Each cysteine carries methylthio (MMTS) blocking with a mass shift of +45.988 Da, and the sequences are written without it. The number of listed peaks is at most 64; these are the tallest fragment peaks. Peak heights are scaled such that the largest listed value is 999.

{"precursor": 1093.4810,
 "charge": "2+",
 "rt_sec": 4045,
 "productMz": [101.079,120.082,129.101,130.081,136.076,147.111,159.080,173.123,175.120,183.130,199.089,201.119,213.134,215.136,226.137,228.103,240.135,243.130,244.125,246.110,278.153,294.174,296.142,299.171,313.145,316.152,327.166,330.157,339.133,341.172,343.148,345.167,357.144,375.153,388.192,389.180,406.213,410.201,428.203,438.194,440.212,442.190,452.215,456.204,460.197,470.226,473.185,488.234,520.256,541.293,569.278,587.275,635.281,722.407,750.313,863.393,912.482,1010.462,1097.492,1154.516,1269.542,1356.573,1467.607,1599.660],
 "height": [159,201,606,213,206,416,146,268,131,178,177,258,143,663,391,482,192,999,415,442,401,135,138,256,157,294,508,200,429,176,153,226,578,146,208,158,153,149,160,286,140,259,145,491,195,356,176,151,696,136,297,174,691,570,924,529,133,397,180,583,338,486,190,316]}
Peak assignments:
mz,ion
147.111,y1
278.153,y2
406.213,y3
520.256,y4
635.281,y5
750.313,y6
863.393,y7
1010.462,y8
1097.492,y9
1154.516,y10
1269.542,y11
1356.573,y12
1599.660,y14
488.234,b5
129.101,y1-H2O
1467.607,y13-NH3
470.226,b5-H2O
215.136,a2
246.110,internal SGT
316.152,internal TVD
375.153,internal ESGT
120.082,Imm-F
Candidate: IESGTVDQSDGSFLDDNQMK (99%)
Formula: C89H140N24O38S
Monoisotopic mass: 2184.9481 Da
Precursor mass error: -0.3 ppm
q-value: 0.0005
From protein: Ferredoxin (KY290_008435, A0ABQ7W8K9)
Taxon: Solanum tuberosum
Neutral mass: 2184.947 Da
Residues the ladder does not order: I1-T5, D7-Q8

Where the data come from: The sample is from Solanum tuberosum. Sample conditions: material: tuber tissue. Proteins were digested with trypsin. Acquisition was done on Q Exactive.